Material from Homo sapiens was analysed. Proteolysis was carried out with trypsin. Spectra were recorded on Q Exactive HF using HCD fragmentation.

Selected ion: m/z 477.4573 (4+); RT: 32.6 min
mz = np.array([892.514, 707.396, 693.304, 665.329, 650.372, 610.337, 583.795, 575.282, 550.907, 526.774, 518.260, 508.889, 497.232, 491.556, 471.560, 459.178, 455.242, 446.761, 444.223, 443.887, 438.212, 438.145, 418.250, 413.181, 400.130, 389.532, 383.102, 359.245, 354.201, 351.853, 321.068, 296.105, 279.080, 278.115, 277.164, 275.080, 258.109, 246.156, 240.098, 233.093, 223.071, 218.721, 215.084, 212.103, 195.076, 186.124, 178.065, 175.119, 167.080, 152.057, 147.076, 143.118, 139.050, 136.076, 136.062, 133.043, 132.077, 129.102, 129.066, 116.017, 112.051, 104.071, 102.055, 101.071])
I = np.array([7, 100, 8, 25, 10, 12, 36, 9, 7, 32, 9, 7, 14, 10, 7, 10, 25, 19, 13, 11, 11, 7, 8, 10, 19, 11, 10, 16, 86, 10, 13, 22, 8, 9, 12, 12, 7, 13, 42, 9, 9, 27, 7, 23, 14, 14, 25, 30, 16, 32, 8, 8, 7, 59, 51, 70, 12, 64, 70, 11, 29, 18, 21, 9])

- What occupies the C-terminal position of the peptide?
  Arginine, R.

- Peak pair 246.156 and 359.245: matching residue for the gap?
  Measured gap 113.089 versus residue mass 113.084: a match to leucine or isoleucine (L/I).

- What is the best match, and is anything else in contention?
  1) EQC(+57.02)C(+57.02)YNC(+57.02)GKPGH(+57.02)LAR | 90%

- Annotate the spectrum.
  Q immonium = 101.071 | a1 = 102.055 | C(cam) immonium = 133.043 | Y immonium = 136.076 | y1 = 175.119 | int. GK = 186.124 | b2-H2O = 240.098 | y2 = 246.156 | b2 = 258.109 | int. NC(+57.02) = 275.080 | y4^2 = 277.164 | int. YN = 278.115 | int. C(+57.02)C(+57.02) = 321.068 | y6^2 = 354.201 | y3 = 359.245 | y10^3 = 389.532 | b3-H2O = 400.130 | y13^4 = 413.181 | y7^2 = 418.250 | int. C(+57.02)YN = 438.145 | y11^3 = 443.887 | y11^3 M+1 = 444.223 | y8^2 = 446.761 | y12^3 = 497.232 | y9-NH3^2 = 518.260 | y9^2 = 526.774 | y10-NH3^2 = 575.282 | y10^2 = 583.795 | y5 = 610.337 | y11^2 = 665.329 | y6 = 707.396 | y8 = 892.514